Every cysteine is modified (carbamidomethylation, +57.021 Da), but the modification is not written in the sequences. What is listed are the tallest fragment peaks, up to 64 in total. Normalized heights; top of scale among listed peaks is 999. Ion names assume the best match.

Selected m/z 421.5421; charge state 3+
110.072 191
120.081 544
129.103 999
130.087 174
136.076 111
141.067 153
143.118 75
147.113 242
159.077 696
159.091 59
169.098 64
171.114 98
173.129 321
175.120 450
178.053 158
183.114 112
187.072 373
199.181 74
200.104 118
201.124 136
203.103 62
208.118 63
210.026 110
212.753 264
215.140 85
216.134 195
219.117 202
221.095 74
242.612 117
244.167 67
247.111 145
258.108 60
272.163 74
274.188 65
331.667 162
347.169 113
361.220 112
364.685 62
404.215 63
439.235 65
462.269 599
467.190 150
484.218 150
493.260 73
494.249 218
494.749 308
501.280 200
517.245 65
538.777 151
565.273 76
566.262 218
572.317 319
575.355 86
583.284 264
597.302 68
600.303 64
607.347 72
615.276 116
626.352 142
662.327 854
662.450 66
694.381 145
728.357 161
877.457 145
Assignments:
- y1 +R, 175.120
- y3 +GD, 347.169
- y5 +AF, 565.273
- y6 +P, 662.327
- y6^2, 331.667
- y8 +SK, 877.457
- y8^2, 439.235
- y10^2 +AQ, 538.777
- b2 +DA, 187.072
- b3 +A, 258.108
- y9-H2O^2, 494.249
- y9-NH3^2, 494.749
- b6-H2O, 583.284
- a2, 159.077
- immonium F, 120.081
Plausible peptides: {"DAAQSKPAFGDR": "near certain, 99%"}
Formula: C53H83N17O19 | Intensity explained: 37% | Bonds covered: 7 of 11 | Protein match: Delta-aminolevulinic acid dehydratase (alad, Q568L9) | Neutral mass: 1261.604 Da

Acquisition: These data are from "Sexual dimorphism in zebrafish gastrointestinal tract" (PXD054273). Taxonomy: Danio rerio. Sample details: material: gastrointestinal tract. The protein sample was treated with trypsin for digestion. Acquired on Q Exactive HF with HCD.